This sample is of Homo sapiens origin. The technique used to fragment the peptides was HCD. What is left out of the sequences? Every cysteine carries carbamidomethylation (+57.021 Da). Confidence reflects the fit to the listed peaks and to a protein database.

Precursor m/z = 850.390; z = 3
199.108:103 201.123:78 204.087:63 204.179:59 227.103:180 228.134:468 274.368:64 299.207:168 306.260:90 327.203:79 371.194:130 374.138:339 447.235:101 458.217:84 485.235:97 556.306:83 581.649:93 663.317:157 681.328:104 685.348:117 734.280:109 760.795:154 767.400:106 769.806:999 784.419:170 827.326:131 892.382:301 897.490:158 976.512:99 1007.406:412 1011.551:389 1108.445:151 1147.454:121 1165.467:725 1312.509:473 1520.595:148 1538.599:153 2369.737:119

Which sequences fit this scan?
VAGVSLQELNPEM(ox)GTDNDSENWK (0.99)

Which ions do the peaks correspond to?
[(199.108, "int PE-CO"), (201.123, "int SL"), (227.103, "int PE"), (228.134, "b3"), (299.207, "a4"), (327.203, "b4"), (371.194, "int LQE"), (374.138, "int PEM(ox)"), (447.235, "y3"), (485.235, "int QELN"), (663.317, "y5"), (760.795, "y13-H2O++"), (767.400, "b8-NH3"), (769.806, "y13++"), (784.419, "b8"), (892.382, "y7"), (897.490, "b9"), (1007.406, "y8"), (1011.551, "b10"), (1108.445, "y9"), (1147.454, "y10-H2O"), (1165.467, "y10"), (1312.509, "y11"), (1520.595, "y13-H2O"), (1538.599, "y13")]

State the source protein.
L-lactate dehydrogenase B chain (LDHB, P07195), residues 207 to 229.

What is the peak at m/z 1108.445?
The signal at m/z 1108.445 is annotated y9: the last 9 residues (TDNDSENWK), charge 1+.